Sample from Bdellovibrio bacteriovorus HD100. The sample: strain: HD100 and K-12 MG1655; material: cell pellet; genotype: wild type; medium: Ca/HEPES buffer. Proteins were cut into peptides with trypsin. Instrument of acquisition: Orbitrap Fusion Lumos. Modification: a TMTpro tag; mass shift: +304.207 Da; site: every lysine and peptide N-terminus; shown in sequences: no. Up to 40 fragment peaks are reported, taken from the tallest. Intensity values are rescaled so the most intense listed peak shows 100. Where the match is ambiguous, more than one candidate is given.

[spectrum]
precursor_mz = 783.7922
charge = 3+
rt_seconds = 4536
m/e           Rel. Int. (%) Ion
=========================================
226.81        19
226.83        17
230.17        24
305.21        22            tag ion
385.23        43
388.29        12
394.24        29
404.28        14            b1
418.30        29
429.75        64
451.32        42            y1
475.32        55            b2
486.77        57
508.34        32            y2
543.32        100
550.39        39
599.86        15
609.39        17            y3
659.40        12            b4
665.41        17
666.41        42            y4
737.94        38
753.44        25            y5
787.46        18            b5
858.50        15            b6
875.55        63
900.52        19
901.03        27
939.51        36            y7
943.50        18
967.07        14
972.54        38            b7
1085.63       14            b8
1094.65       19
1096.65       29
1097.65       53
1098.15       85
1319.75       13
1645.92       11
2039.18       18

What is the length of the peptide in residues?
Length: 18 residues.

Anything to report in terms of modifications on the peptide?
No, none to report.

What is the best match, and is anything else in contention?
VAPSQANILVLGESGTGK
Estimated confidence: confident